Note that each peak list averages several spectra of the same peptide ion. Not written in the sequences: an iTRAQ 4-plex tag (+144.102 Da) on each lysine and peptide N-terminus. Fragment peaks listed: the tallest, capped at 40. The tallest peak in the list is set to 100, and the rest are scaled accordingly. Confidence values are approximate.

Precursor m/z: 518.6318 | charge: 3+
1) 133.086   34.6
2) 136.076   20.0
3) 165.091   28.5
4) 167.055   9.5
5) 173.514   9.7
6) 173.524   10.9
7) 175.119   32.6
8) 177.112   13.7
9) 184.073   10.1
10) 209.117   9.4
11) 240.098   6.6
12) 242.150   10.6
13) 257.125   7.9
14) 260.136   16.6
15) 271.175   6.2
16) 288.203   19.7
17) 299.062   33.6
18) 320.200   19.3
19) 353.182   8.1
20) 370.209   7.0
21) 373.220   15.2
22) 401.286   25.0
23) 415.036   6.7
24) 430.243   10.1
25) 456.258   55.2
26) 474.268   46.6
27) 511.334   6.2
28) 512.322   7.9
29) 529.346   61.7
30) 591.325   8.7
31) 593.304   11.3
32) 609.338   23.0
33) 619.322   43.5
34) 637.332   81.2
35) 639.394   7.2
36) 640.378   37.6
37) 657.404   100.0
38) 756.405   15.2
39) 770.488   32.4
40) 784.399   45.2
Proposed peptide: DITYFIQQLLR
Chance of being right: 99%
Alternative assignments: -
PTMs: only the fixed ones
Molecular formula: C70[13C]3H116N17[15N]O19
Matched intensity: 75%
Bonds covered: 10 of 10
Fragment annotation: immonium Y (136.076) | y1 (175.119) | int(IQ) (242.150) | int(QQ) (257.125) | b1 (260.136) | y2-NH3 (271.175) | y2 (288.203) | int(IQQ) (370.209) | b2 (373.220) | y3 (401.286) | b3-H2O (456.258) | b3 (474.268) | y4-H2O (511.334) | y4-NH3 (512.322) | y4 (529.346) | a4 (609.338) | b4-H2O (619.322) | b4 (637.332) | y5-NH3 (640.378) | y5 (657.404) | a5 (756.405) | y6 (770.488) | b5 (784.399)

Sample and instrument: The material is from Plasmodium falciparum. Note that fragmentation was by HCD.